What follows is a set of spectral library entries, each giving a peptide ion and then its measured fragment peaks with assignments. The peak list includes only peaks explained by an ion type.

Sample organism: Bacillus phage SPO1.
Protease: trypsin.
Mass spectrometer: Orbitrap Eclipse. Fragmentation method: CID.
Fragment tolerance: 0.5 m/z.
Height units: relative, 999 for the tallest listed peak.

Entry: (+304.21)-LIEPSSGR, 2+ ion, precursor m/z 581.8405
-----
302.05	27 [y3-NH3+]
390.12	56 [a1+]
418.15	255 [b1+]
503.04	976 [y5+]
504.17	93 [y5+ 13C]
531.31	165 [b2+]
572.64	129 [precursor-H2O++]
632.17	120 [y6+]
660.21	999 [b3+]
661.29	80 [b3+ 13C]
745.10	220 [y7+]
746.01	44 [y7+ 13C]
844.29	45 [b5+]
988.34	33 [b7+]
-----
How sure: 99%

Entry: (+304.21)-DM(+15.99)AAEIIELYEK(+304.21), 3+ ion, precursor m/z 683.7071
-----
420.00	29 [b1+]
451.20	362 [y1+]
452.21	66 [y1+ 13C]
476.12	80 [b6++]
532.89	166 [b7++]
580.04	343 [y2+]
581.21	119 [y2+ 13C]
597.38	525 [b8++]
653.97	999 [b9++]
735.53	767 [b10++]
743.08	199 [y3+]
800.12	341 [b11++]
838.06	25 [b5+]
856.42	29 [y4+]
1064.23	25 [b7+]
-----
How sure: 99%